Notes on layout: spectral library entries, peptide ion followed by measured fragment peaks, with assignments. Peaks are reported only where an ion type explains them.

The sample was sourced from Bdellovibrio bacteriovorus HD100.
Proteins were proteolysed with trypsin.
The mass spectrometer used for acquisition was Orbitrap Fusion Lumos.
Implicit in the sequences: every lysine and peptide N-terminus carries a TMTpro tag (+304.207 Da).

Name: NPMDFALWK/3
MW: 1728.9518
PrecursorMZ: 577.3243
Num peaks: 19
120.080 27 immonium F
159.091 12 immonium W
235.107 4 internal DF-CO
263.102 5 internal DF
305.214 6 tag ion
310.688 21 y2-NH3 2+
344.126 24 internal PMD
391.256 4 a1
419.255 70 b1
451.318 62 y1
516.311 4 b2
637.396 67 y2
647.347 11 b3
750.484 15 y3
762.373 100 b4
881.442 5 a5
909.440 16 b5
980.476 26 b6
1093.558 4 b7
Chance of being right: 0.99

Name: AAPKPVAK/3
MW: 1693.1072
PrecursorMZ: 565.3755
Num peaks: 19
305.214 25 tag ion
348.256 10 a1
376.251 61 b1
419.294 10 a2
447.288 68 b2
451.319 26 y1
488.825 45 b4 2+
522.356 37 y2
586.885 18 b6 2+
601.399 6 internal APK
621.424 7 y3
622.404 12 b7 2+
624.419 52 y6 2+
659.938 23 y7 2+
660.439 25 y7 2+ iso1
718.477 100 y4
948.648 2 a4
976.642 6 b4
1247.832 5 y6
Chance of being right: 0.90